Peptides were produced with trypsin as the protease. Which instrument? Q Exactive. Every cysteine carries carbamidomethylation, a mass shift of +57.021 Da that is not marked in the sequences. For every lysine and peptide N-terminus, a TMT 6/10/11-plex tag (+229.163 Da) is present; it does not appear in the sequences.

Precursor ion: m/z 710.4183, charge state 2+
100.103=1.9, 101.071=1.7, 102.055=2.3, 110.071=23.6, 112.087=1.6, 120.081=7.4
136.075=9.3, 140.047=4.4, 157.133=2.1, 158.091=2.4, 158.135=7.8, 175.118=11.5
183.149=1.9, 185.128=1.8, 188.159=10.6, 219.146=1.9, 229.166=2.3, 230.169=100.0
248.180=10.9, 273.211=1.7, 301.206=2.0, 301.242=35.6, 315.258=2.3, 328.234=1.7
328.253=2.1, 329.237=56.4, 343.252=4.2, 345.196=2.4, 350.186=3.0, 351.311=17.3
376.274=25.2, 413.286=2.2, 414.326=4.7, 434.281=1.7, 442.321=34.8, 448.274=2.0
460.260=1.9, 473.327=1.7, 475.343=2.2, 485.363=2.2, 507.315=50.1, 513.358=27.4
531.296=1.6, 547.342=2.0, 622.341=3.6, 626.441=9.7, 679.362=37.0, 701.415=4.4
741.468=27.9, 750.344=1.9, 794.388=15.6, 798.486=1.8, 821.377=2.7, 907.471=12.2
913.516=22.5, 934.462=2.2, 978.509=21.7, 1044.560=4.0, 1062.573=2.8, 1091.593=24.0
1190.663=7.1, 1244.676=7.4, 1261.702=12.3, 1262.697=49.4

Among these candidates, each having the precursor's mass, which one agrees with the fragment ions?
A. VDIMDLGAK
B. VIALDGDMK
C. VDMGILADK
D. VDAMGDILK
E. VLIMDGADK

B

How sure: 0.99
Ions assigned: 230.169 whole tag; 329.237 b1+; 507.315 y2+; 679.362 y4+; 301.242 a1+; 442.321 b2+; 741.468 b5+; 513.358 b3+; 376.274 y1+; 1091.593 y8+; 913.516 b7+; 978.509 y7+; 794.388 y5+; 907.471 y6+; 626.441 b4+; 414.326 a2+; 701.415 parent-H2O++; 1044.560 b8+; 622.341 y3+; 485.363 a3+; 157.133 internal IA-CO; 798.486 b6+; 185.128 internal IA